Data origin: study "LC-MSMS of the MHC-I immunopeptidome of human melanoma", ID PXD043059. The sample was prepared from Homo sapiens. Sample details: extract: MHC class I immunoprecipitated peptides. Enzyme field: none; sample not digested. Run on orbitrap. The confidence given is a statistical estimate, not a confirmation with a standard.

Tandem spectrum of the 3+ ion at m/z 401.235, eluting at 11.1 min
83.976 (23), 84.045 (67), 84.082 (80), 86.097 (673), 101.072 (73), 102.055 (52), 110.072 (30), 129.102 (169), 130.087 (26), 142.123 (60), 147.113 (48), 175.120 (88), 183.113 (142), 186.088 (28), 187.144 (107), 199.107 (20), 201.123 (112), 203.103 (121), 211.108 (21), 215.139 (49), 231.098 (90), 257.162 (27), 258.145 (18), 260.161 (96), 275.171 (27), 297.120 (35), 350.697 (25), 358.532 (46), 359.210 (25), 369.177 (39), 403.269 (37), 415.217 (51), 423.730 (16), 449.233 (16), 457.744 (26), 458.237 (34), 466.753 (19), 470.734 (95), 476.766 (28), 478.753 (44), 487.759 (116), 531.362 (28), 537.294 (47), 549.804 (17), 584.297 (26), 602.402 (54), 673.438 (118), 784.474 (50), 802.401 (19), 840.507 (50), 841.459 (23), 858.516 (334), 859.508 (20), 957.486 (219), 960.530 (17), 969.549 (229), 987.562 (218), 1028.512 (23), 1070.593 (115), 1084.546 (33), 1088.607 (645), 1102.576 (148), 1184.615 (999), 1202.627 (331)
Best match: ITEGQAAKKQK
Confidence: very high
Mods: none
Formula: C51H92N16O17
Explained intensity: 52%
Organism: Homo sapiens
Observed mass: 1200.683 Da
Order not shown by the fragments: G4-Q5
Fragment matches:
147.11  y1
275.17  y2
403.27  y3
531.36  y4
602.40  y5
673.44  y6
858.52  y8
987.56  y9
1088.61  y10
215.14  b2
129.10  y1-H2O
130.09  y1-NH3
257.16  y2-H2O
258.15  y2-NH3
784.47  y7-NH3
969.55  y9-H2O
1070.59  y10-H2O
187.14  a2
186.09  GQ internal
203.10  TE-CO internal
231.10  TE internal
84.05  imm. E-H2O
84.08  imm. K-NH3
86.10  imm. L/I
101.07  imm. Q
102.06  imm. E